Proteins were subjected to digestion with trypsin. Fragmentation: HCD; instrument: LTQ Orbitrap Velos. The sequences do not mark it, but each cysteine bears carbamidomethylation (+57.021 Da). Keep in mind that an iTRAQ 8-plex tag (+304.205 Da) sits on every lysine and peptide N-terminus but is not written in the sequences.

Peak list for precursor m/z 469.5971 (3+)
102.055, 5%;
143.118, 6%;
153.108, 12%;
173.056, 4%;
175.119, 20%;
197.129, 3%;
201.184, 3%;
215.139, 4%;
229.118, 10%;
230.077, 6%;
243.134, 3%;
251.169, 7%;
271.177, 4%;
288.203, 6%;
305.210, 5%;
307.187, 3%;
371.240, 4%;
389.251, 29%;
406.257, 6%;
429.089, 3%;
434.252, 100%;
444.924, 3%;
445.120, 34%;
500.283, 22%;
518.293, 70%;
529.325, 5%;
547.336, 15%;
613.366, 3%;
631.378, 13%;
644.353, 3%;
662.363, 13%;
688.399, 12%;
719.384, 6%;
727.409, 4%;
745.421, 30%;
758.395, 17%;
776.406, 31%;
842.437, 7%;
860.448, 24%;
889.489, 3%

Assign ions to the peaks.
175.119 y1 +R; 288.203 y2 +I; 389.251 y3 +T; 518.293 y4 +E; 631.378 y5 +L; 688.399 y6 +G; 745.421 y7 +G; 860.448 y8 +D; 434.252 b1 +E; 547.336 b2 +I; 662.363 b3 +D; 719.384 b4 +G; 776.406 b5 +G; 889.489 b6 +L; 271.177 y2-NH3; 371.240 y3-H2O; 500.283 y4-H2O; 613.366 y5-H2O; 307.187 y5-H2O++; 727.409 y7-H2O; 842.437 y8-H2O; 529.325 b2-H2O; 644.353 b3-H2O; 758.395 b5-H2O; 406.257 a1; 173.056 internal-DG; 197.129 internal-TI-H2O; 215.139 internal-TI; 229.118 internal-ID; 230.077 internal-DGG; 243.134 internal-LE; 102.055 imm. E; 305.210 tag ion

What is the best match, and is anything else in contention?
EIDGGLETIR
Match confidence: firm

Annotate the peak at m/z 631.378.
m/z 631.378: y5, the last 5 residues (LETIR), charge 1+.

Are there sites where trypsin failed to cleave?
Missed cleavages: none.

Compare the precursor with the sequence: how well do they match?
Error -1.8 ppm vs. calculated m/z 469.5979.